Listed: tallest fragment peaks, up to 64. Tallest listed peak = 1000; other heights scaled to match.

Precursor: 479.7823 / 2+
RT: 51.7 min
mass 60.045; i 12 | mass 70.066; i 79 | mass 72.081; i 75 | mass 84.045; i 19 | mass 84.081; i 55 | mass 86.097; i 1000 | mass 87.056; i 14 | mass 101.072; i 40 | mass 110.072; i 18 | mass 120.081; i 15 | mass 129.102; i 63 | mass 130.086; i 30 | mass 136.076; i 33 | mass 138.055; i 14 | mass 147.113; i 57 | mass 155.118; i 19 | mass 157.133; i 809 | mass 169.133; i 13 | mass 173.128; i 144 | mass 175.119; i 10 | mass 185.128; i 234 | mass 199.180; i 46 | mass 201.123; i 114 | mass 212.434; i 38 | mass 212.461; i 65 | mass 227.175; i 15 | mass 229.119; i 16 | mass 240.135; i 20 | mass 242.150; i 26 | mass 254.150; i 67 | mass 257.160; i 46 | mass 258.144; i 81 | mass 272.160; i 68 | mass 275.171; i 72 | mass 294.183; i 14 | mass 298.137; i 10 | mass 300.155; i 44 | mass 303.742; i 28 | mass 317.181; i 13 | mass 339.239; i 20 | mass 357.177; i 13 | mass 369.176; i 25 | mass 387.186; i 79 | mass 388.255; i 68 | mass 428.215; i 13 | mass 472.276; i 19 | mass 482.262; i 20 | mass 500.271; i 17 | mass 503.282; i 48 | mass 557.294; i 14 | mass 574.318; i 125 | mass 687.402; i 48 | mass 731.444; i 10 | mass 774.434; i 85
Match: ALSLADLQK
ID confidence: secure
Lower-ranked matches: -
Modified residues: none | Backbone bonds with an ion: 7 of 8 | Protein match: Large ribosomal subunit protein uL29 (rpmC, A0A3F3H1R6) | Location: 9-17
Fragment ions:
147.113: y1
275.171: y2
388.255: y3
503.282: y4
574.318: y5
687.402: y6
774.434: y7
185.128: b2
272.160: b3
129.102: y1-H2O
130.086: y1-NH3
257.160: y2-H2O
258.144: y2-NH3
557.294: y5-NH3
254.150: b3-H2O
157.133: a2
173.128: LS-CO internal
201.123: LS internal
229.119: DL internal
242.150: LQ internal
300.155: LAD internal
357.177: DLQ internal
387.186: SLAD internal
428.215: ADLQ internal
60.045: imm S
84.045: imm Q-NH3
84.081: imm K-NH3
86.097: imm L/I
101.072: imm Q

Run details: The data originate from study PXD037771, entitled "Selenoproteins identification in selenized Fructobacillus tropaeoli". Species of origin: Fructobacillus tropaeoli. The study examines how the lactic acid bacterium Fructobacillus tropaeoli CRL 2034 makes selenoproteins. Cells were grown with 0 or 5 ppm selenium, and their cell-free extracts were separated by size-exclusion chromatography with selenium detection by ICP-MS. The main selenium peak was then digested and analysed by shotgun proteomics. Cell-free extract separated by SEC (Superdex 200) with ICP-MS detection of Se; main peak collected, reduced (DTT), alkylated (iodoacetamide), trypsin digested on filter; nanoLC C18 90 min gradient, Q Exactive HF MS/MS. Experimental condition: strain: CRL 2034; material: cell-free extract; medium: MRSf; time: 24 h growth; extract: size-exclusion chromatography selenium peak fraction, trypsin digest. Proteins were digested with trypsin. Mass spectrometer Q Exactive HF, fragmentation HCD.